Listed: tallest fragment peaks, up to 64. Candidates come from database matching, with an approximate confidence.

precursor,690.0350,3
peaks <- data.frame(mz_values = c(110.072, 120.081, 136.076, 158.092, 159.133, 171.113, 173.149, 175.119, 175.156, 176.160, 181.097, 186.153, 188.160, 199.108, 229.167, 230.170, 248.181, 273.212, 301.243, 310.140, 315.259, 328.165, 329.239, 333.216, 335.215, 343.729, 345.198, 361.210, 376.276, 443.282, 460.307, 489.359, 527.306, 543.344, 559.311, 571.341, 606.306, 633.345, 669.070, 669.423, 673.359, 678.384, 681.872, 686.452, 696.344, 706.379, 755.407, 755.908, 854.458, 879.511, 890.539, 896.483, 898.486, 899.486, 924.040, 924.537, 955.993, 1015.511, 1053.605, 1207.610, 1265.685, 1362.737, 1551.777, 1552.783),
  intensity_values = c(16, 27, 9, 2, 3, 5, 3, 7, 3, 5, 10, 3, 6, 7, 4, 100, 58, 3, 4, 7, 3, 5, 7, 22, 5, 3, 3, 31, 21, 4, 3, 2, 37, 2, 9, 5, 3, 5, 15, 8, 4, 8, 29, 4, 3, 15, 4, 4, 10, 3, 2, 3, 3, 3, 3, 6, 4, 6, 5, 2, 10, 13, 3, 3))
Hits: {"[TMT6plex]-MPTFPPDYGFPGRK[TMT6plex]": 0.99}
Modifications: a TMT 6/10/11-plex tag on the N-terminus and a TMT 6/10/11-plex tag on K14
Chemical formula: C92[13C]8H148N20[15N]2O23S
Monoisotopic mass: 2067.1017 Da
Precursor mass error: -9.0 ppm
Share of listed intensity explained: 67%
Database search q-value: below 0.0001
Species: Equus caballus
Precursor neutral mass: 2067.083 Da
Labelled peaks: 376.276 [y1]; 686.452 [y4]; 343.729 [y4++]; 890.539 [y6]; 1053.605 [y7]; 527.306 [y7++]; 1265.685 [y9]; 633.345 [y9++]; 1362.737 [y10]; 681.872 [y10++]; 755.407 [y11++]; 854.458 [y13++]; 361.210 [b1]; 559.311 [b3]; 706.379 [b4]; 1015.511 [b7]; 669.423 [y4-NH3]; 335.215 [y4-NH3++]; 673.359 [y10-NH3++]; 333.216 [a1]; 678.384 [a4]; 171.113 [int. PT-CO]; 181.097 [int. PT-H2O]; 199.108 [int. PT]; 310.140 [int. PPD]; 120.081 [imm F]; 136.076 [imm Y]; 230.170 [tag ion]; 755.908 [y11++ M+1]

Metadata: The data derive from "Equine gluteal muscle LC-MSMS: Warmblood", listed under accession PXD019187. The sample comes from Equus caballus. Peptides were produced with trypsin as the protease. Data acquired on Q Exactive HF.